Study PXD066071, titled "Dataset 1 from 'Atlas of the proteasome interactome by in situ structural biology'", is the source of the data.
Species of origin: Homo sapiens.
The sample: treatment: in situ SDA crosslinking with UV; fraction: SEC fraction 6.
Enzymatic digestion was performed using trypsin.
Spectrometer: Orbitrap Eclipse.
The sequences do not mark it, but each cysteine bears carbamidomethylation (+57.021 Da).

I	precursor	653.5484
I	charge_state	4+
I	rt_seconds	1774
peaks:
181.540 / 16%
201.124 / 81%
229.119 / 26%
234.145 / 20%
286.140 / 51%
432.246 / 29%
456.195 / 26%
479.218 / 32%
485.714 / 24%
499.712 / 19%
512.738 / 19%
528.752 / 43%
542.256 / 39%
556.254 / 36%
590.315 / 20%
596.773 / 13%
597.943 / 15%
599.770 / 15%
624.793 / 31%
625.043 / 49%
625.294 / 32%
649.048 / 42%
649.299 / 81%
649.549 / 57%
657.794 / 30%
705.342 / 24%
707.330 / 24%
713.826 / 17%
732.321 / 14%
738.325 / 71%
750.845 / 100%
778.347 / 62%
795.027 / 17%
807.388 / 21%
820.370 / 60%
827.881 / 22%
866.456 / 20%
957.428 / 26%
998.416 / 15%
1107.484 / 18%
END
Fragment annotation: 201.124 (a2), 229.119 (b2), 234.145 (y2), 286.140 (b3), 432.246 (y4), 479.218 (y9^2), 528.752 (y10^2), 590.315 (y6), 624.793 (y23^4), 625.043 (y23^4 13C), 625.294 (y23^4 13C2), 649.048 (p-H2O^4), 649.299 (p-NH3^4), 649.549 (p-NH3^4 13C), 657.794 (y12^2), 705.342 (y7), 707.330 (y13^2), 738.325 (y20^3), 750.845 (y14^2), 795.027 (y22^3), 807.388 (y15^2), 820.370 (y8), 957.428 (y9), 998.416 (b9)
Rank 1: DLGLPTEAYISVEEVHDDGTPTSK with a calcium ion in place of two protons (+37.947 Da) (unlocalised)
Probability: 90%
Taxon: Homo sapiens
Precursor neutral mass: 2610.164 Da